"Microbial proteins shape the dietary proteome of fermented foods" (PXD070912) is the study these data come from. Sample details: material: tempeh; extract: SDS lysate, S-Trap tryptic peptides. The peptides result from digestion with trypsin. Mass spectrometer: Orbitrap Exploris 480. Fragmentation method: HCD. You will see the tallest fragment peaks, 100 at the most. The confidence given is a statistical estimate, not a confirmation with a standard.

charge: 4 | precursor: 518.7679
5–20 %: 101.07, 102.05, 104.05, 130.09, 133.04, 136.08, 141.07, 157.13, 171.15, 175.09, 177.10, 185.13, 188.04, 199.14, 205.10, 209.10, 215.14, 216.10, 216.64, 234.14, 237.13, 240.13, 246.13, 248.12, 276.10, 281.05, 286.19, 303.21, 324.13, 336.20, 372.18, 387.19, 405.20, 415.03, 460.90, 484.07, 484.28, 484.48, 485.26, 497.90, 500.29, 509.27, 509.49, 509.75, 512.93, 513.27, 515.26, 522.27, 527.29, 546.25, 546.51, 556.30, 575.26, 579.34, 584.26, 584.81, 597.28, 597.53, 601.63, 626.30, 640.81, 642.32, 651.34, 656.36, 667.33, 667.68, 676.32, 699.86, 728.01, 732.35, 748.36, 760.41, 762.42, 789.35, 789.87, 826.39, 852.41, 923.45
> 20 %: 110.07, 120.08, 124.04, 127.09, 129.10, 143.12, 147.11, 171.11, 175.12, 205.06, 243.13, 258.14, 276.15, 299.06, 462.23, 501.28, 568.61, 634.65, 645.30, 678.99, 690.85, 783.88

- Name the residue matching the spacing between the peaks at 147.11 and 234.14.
  Difference 87.03, in line with serine (S) (residue mass 87.03).

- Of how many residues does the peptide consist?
  20 amino acid residues.

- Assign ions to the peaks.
  y1-H2O at 129.10; a2 at 143.12; y16+++ at 568.61; y18+++ at 634.65; Imm-H at 110.07; y13++ at 690.85; y15++ at 783.88; y1 at 147.11; b2 at 171.11; y7+++ at 243.13; Imm-E at 102.05; y17+++ at 601.63; y10++ at 527.29; y16++ at 852.41; y19+++ at 667.68; y1-NH3 at 130.09; y2 at 234.14; y14++ at 748.36; internal VVH at 336.20; y13+++ at 460.90; internal HAD at 324.13; y11++ at 584.81; y12++ at 642.32

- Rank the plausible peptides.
  AVVVHADPDDLGRGGHELSK, confident, 99%

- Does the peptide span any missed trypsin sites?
  1 missed, following R13.

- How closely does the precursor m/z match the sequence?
  We calculate m/z 518.7684, so the error is -1.0 ppm.

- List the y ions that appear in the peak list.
  y1, y2, y7, y10, y11, y12, y13, y14, y15, y16, y17, y18 and y19.

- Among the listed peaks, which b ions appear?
  b2.